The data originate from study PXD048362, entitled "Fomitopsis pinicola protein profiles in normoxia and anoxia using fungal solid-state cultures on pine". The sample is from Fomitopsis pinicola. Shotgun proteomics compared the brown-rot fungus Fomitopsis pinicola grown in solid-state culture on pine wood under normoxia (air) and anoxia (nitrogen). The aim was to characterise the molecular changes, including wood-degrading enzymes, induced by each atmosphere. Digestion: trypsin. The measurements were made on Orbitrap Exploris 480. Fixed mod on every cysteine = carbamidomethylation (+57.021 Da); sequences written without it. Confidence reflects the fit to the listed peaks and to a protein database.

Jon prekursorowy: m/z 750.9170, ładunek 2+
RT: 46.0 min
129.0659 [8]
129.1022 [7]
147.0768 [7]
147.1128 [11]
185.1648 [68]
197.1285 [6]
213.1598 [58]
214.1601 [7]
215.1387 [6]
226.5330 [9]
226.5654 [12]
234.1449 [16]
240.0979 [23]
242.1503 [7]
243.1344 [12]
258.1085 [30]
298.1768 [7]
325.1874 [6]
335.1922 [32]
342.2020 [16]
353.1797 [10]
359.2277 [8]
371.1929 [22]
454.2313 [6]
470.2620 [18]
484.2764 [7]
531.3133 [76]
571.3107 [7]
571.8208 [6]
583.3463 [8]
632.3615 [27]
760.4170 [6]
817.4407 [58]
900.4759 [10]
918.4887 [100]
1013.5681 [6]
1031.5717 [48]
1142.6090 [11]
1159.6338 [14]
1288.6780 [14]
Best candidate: VLEQLTGQTPVTSK
Certainty: 0.99
PTMs: none | Calculated monoisotopic mass: 1499.8195 Da | Intensity explained: 91% | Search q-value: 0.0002 | Neutral mass: 1499.819 Da
What each peak is:
- 129.1022: y1-18
- 147.1128: y1
- 185.1648: a2
- 197.1285: internal PV
- 213.1598: b2
- 215.1387: internal LT
- 234.1449: y2
- 240.0979: internal EQ-18
- 242.1503: internal QL
- 243.1344: internal LE
- 258.1085: internal EQ
- 298.1768: internal TPV
- 335.1922: y3
- 342.2020: b3
- 353.1797: internal LEQ-18
- 371.1929: internal LEQ
- 470.2620: b4
- 484.2764: internal LEQL
- 531.3133: y5
- 571.3107: y11-18^2
- 583.3463: b5
- 632.3615: y6
- 760.4170: y7
- 817.4407: y8
- 900.4759: y9-18
- 918.4887: y9
- 1013.5681: y10-18
- 1031.5717: y10
- 1142.6090: y11-17
- 1159.6338: y11
- 1288.6780: y12